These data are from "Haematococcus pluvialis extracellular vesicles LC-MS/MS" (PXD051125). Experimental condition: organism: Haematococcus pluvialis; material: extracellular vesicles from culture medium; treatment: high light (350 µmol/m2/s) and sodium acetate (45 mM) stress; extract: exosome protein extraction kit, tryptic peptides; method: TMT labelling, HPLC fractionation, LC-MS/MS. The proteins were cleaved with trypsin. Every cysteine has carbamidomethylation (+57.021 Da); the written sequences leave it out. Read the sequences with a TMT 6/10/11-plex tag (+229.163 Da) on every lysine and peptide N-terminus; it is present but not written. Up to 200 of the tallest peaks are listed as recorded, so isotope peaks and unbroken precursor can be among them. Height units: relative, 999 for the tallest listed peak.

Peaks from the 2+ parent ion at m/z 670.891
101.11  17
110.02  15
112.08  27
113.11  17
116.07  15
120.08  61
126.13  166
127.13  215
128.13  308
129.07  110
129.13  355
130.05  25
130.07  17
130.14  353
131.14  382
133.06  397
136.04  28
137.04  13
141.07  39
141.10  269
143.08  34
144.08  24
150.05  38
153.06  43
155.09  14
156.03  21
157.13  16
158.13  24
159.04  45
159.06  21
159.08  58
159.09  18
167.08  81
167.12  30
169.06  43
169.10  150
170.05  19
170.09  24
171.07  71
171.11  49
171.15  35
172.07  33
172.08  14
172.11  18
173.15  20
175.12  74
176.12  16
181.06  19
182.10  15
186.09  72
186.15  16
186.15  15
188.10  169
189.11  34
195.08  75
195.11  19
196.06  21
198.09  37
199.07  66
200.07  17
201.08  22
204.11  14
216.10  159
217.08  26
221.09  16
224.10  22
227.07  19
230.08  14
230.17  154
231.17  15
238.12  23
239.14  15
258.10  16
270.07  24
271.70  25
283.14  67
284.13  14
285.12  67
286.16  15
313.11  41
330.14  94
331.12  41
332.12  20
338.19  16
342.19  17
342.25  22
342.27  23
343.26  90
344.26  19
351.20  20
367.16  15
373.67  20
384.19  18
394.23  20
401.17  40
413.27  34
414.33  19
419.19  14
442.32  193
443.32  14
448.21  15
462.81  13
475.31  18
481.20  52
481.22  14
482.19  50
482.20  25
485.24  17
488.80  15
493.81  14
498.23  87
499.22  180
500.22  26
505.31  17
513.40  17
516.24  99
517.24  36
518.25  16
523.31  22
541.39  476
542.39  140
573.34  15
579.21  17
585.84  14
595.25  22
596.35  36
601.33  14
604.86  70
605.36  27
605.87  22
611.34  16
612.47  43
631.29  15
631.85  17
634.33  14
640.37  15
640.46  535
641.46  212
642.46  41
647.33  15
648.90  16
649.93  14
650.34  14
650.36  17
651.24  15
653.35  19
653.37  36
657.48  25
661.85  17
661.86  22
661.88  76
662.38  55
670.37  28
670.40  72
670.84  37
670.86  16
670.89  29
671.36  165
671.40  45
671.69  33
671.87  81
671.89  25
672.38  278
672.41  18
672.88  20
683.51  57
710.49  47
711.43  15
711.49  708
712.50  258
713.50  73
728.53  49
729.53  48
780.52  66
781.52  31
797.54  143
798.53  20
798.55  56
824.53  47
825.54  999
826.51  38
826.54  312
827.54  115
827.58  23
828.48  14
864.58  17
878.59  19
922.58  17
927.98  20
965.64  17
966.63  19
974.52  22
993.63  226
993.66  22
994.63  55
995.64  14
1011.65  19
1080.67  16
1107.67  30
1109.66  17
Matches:
1. IVVVANPANTN (99%)
Bond coverage: 10 of 10 | From protein: malate dehydrogenase (HaLaN_13510, A0A699Z4G6) | Residues: 362-372 | Precursor neutral mass: 1339.767 Da | Cleavage: one end was not made by the enzyme
Marked peaks: 126.13 is reporter ion, 127.13 is reporter ion, 128.13 is reporter ion, 129.13 is reporter ion, 130.14 is reporter ion, 131.14 is reporter ion, 133.06 is y1, 141.10 is internal PA-CO, 169.10 is internal PA, 171.11 is internal VA, 186.09 is internal AN, 216.10 is y2-H2O, 217.08 is y2-NH3, 230.17 is whole tag, 231.17 is whole tag isotope, 283.14 is internal ANP, 330.14 is y3-H2O, 331.12 is y3-NH3, 343.26 is b1, 344.26 is b1 isotope, 384.19 is internal PANT, 401.17 is y4-H2O, 414.33 is a2, 419.19 is y4, 442.32 is b2, 443.32 is b2 isotope, 498.23 is y5-H2O, 499.22 is y5-NH3, 513.40 is a3, 516.24 is y5, 517.24 is y5 isotope, 518.25 is y5 2nd isotope, 541.39 is b3, 542.39 is b3 isotope, 612.47 is a4, 640.46 is b4, 641.46 is b4 isotope, 642.46 is b4 2nd isotope, 661.88 is p-H2O 2+, 662.38 is p-H2O 2+ isotope, 670.89 is p 2+, 671.40 is p 2+ isotope, 671.89 is p 2+ 2nd isotope, 711.49 is b5, 712.50 is b5 isotope, 713.50 is b5 2nd isotope, 797.54 is a6, 798.55 is a6 isotope, 825.54 is b6, 826.54 is b6 isotope, 922.58 is b7, 965.64 is a8, 993.63 is b8, 994.63 is b8 isotope, 1107.67 is b9